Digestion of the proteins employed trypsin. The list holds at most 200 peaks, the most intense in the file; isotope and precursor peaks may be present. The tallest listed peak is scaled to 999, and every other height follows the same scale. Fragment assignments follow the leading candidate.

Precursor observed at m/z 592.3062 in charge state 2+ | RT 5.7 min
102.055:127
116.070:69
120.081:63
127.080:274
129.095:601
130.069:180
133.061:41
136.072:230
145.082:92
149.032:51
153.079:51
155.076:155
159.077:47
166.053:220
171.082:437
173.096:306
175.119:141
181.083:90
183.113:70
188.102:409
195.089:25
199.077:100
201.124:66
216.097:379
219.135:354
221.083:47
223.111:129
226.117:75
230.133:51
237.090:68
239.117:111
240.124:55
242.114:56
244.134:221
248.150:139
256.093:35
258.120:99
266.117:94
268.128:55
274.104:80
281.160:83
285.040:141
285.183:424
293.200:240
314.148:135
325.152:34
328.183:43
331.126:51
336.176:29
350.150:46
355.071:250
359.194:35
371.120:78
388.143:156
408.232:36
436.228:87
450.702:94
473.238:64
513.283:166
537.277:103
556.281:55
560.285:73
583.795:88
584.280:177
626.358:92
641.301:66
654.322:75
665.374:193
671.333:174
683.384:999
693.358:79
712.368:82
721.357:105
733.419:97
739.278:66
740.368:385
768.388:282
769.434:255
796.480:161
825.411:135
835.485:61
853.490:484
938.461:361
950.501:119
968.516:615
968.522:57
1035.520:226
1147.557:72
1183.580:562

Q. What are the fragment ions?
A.
ion	m/z
a2	188.102
b2	216.097
int TN[Deamidated]G-18	256.093
int TN[Deamidated]G	274.104
b3	331.126
b4-17	371.120
b4	388.143
int GIQH	436.228
y4	513.283
precursor-17(2+)	583.795
y5	626.358
b7-17	654.322
y6-18	665.374
b7	671.333
y6	683.384
y7	796.480
y8-18	835.485
y8	853.490
y9-18	950.501
y9	968.516

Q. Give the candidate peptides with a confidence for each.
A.
1. NTN[Deamidated]GIGIQHTK - very strong

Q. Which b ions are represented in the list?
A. b2, b3, b4 and b7.

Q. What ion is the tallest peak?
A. At m/z 683.384 the ion is y6, which denotes the last 6 residues (GIQHTK), charge 1+.

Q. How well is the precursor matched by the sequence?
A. theoretical_mz=592.3069; error=-1.2 ppm.